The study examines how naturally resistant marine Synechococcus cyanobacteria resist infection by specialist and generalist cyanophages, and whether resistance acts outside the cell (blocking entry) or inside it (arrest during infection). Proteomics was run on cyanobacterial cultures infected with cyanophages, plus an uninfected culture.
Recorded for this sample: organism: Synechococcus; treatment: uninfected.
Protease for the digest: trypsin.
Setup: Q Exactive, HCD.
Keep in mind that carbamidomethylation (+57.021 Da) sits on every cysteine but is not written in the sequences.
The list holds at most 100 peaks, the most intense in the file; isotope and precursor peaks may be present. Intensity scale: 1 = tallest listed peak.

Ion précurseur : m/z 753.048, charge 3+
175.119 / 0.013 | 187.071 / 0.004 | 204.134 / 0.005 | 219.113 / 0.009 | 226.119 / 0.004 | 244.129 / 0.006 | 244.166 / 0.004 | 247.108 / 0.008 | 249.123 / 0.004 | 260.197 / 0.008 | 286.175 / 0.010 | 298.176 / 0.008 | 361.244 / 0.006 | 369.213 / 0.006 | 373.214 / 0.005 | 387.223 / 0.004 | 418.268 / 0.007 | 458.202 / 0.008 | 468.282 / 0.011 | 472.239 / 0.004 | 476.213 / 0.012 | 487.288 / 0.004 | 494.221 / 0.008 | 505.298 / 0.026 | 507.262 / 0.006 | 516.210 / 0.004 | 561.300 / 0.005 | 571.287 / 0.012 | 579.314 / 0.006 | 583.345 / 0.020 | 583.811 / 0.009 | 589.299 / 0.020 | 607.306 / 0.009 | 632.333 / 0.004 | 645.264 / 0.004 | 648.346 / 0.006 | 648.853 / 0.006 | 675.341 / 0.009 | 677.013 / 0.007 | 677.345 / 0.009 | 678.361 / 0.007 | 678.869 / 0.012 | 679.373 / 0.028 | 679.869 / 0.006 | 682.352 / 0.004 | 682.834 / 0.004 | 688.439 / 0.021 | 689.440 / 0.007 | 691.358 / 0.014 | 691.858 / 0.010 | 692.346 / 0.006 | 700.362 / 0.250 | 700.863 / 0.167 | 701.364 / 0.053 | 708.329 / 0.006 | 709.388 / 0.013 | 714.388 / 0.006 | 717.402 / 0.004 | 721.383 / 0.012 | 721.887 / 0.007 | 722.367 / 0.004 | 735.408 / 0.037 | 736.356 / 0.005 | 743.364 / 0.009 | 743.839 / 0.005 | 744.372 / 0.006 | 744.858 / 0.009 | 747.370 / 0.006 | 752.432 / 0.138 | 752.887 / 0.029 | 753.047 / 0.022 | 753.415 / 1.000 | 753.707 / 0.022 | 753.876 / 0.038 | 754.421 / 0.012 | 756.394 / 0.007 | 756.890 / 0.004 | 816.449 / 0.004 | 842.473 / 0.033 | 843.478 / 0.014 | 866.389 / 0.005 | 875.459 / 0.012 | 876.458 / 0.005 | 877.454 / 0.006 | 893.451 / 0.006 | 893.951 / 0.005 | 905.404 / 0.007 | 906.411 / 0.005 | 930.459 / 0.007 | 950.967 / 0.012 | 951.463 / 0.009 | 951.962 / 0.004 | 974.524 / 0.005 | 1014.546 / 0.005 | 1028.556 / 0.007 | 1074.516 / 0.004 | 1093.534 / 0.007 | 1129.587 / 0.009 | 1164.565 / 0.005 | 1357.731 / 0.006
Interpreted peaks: 175.119 = y1, 373.214 = y3, 472.239 = b4, 561.300 = y5, 675.341 = y6, 677.013 = y19+++, 677.345 = y19+++ iso1, 682.834 = b13-H2O++, 714.388 = y13++, 747.370 = parent-NH3+++, 753.047 = parent+++, 875.459 = y8, 876.458 = y8 iso1, 893.451 = y17++, 893.951 = y17++ iso1, 950.967 = y18++, 951.463 = y18++ iso1, 951.962 = y18++ iso2, 974.524 = y9
Best candidate: LDKN(deam)GDGEPIDKVSINSTPTR - 0.90
Modifications: deamidation on N4; Stretches of unproven order: L1-D2, G5-E8, P9-K12, S14-I15, S17-T18, P19-T20